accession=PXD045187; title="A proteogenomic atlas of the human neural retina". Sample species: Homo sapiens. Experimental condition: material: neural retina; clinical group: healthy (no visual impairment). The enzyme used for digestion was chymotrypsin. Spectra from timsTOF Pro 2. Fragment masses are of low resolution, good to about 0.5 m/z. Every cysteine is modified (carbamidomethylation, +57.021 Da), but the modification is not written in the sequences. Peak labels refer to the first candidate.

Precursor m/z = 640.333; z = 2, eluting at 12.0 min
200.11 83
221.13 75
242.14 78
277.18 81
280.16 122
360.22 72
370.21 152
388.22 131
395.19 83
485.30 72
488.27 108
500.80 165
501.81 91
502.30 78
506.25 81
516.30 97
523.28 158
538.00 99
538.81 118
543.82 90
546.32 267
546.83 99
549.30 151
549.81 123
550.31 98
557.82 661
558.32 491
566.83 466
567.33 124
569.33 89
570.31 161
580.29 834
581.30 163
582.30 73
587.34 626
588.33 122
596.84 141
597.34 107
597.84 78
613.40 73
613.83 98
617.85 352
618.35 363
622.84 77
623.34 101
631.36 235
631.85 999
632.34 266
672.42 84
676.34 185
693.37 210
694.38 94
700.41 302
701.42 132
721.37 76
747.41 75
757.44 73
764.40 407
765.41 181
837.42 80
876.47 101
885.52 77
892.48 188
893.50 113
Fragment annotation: y2 +NF = 280.16, y3 +D = 395.19, y4 +K = 523.28, y5 +G = 580.29, y6 +I = 693.37, y7 +A = 764.40, y8 +K = 892.48, y10^2 +AQ = 546.32, y11^2 +T = 596.84, b4 = 388.22, b5 +K = 516.30, b6 +A = 587.34, b7 +I = 700.41, b8 +G = 757.44, b9 +K = 885.52, b11^2 +DN = 557.82, y4-NH3 = 506.25, y6-NH3 = 676.34, y7-NH3 = 747.41, b3-H2O = 242.14, b4-H2O = 370.21, b6-H2O = 569.33, b6-NH3 = 570.31, a4 = 360.22, a5 = 488.27, a7 = 672.42, precursor-H2O^2 = 631.36, y5 M+1 = 581.30, b6 M+1 = 588.33, y6 M+1 = 694.38, b7 M+1 = 701.42, y7 M+1 = 765.41, y8 M+1 = 893.50
Matches:
1. STAQKAIGKDNF [99%]
Elemental formula: C55H90N16O19
Matched intensity: 55%
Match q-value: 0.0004
Precursor neutral mass: 1278.651 Da
Order taken from the database: A3-Q4